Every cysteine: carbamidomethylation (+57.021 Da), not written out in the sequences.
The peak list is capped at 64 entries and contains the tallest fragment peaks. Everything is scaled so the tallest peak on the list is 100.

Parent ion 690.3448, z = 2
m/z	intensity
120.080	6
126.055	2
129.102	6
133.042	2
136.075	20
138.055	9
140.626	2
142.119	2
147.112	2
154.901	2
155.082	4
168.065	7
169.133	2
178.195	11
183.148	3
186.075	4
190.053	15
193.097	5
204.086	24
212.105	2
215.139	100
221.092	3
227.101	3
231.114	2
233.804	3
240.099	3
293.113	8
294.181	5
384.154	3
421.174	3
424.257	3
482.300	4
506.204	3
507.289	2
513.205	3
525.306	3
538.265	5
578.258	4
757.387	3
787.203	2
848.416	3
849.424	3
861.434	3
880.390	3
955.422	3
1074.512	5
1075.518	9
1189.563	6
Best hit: GYYEQTGVGPLPV
Conf.: 99%
Other contenders: -
Mods: none
Calculated monoisotopic mass: 1378.6769 Da
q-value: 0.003
From protein: UDP-glucose:glycoprotein glucosyltransferase 1 (UGGT1, Q9NYU2)
Residues: 621-633
Taxon: Homo sapiens
Termini: one end was not made by the enzyme
Fragment matches:
120.080	6	none
126.055	2	none
129.102	6	none
133.042	2	none
136.075	20	imm. Y
138.055	9	none
140.626	2	none
142.119	2	none
147.112	2	none
154.901	2	none
155.082	4	GP internal
168.065	7	none
169.133	2	none
178.195	11	none
183.148	3	none
186.075	4	none
190.053	15	none
193.097	5	a2
204.086	24	none
212.105	2	none
215.139	100	y2
221.092	3	b2
227.101	3	none
231.114	2	none
233.804	3	none
240.099	3	none
293.113	8	YE internal
294.181	5	none
384.154	3	b3
421.174	3	YEQ internal
424.257	3	none
482.300	4	y5
506.204	3	none
507.289	2	none
513.205	3	b4
525.306	3	none
538.265	5	none
578.258	4	none
757.387	3	none
787.203	2	none
848.416	3	none
849.424	3	none
861.434	3	none
880.390	3	b8-18
955.422	3	b9
1074.512	5	none
1075.518	9	none
1189.563	6	none

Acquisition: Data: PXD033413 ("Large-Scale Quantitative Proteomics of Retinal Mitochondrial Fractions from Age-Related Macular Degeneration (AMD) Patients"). The sample material stems from Homo sapiens. enzyme=trypsin. MS used: Orbitrap Fusion Lumos.